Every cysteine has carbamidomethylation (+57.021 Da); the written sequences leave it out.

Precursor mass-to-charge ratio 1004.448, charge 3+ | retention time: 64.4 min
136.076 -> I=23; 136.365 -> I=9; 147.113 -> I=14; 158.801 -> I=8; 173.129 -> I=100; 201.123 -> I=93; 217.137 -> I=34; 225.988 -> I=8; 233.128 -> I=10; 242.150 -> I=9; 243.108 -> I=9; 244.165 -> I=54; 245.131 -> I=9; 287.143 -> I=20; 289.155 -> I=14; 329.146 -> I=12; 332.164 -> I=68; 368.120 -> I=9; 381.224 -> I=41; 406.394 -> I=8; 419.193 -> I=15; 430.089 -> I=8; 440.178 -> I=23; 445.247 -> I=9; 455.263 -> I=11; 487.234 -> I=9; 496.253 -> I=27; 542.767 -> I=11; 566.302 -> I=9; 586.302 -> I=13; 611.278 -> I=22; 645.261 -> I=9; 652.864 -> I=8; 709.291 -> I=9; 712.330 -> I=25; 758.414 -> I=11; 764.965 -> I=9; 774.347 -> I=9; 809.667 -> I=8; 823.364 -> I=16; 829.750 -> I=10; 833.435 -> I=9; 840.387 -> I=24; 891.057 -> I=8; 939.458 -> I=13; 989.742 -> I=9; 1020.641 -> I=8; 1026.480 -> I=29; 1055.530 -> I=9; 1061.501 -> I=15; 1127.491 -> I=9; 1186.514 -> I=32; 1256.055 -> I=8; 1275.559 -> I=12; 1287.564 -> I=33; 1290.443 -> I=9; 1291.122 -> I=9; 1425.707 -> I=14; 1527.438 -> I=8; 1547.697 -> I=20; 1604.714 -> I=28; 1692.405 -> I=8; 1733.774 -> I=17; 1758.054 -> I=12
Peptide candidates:
#1 SIMIQNVDVYDEGPYTCSVQTDN(deam)HPK (almost certain)
Mods: deamidation on N23
Chemical formula: C128H195N33O47S2
Calculated monoisotopic mass: 3010.3325 Da
Intensity explained: 68%
Backbone bonds with an ion: 16 of 25
Source protein: Opioid-binding protein/cell adhesion molecule (OPCML, Q14982)
Species: Homo sapiens
Annotated peaks:
* 136.08 = imm(Y)
* 147.11 = y1
* 173.13 = a2
* 201.12 = b2
* 217.14 = internal IM-CO
* 242.15 = internal IQ
* 243.11 = internal QN
* 244.17 = y2
* 245.13 = internal IM
* 329.15 = internal NVD
* 332.16 = b3
* 368.12 = internal DN(deam)H
* 381.22 = y3
* 419.19 = internal GPYT
* 445.25 = b4
* 455.26 = internal IQNV
* 487.23 = internal MIQN
* 496.25 = y4
* 611.28 = y5
* 712.33 = y6
* 774.35 = y13 2+
* 823.36 = y7-NH3
* 840.39 = y7
* 939.46 = y8
* 1026.48 = y9
* 1186.51 = y10
* 1287.56 = y11
* 1547.70 = y13
* 1604.71 = y14

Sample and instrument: Biological source: Homo sapiens. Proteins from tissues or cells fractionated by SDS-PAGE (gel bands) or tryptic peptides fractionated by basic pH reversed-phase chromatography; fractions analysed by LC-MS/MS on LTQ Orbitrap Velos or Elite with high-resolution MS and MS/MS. Fragmentation technique: HCD.